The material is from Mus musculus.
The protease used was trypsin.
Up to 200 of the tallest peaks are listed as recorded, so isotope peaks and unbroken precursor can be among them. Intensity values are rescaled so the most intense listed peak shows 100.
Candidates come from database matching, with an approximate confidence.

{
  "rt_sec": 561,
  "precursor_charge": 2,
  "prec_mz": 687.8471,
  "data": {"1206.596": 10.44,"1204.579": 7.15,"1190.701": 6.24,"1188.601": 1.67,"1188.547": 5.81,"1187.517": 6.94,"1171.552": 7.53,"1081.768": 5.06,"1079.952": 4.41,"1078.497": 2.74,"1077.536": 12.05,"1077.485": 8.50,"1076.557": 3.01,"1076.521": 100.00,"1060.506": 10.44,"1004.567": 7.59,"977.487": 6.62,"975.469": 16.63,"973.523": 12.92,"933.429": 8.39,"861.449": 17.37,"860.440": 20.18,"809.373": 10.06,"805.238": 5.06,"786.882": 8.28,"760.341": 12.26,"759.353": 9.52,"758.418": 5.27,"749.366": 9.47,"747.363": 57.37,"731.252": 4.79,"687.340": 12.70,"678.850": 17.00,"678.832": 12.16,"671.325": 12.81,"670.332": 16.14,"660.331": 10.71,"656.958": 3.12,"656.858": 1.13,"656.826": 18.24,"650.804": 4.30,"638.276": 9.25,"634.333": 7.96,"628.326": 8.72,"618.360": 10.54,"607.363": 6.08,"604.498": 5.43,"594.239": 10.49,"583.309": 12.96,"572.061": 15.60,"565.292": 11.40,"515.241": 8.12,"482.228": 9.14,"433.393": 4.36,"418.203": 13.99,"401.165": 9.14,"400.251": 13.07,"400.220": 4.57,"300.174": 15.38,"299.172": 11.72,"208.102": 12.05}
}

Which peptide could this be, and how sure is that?
[Carbamidomethyl]-LQTDISELENR (85%)

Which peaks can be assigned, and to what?
mz,ion
418.20,y3
660.33,y5
747.36,y6
860.44,y7
975.47,y8
1076.52,y9
1204.58,y10
299.17,b2
400.22,b3
515.24,b4
628.33,b5
678.85,prec-18(2+)
861.45,y7 isotope

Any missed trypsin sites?
There are none.

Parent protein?
Leucine zipper transcription factor-like protein 1 (Lztfl1, Q9JHQ5), residues 98 to 108.

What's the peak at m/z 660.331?
At m/z 660.331 the ion is y5, which denotes the last 5 residues (ELENR), charge 1+.

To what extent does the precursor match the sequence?
The expected m/z is 687.8466, making the error +0.7 ppm.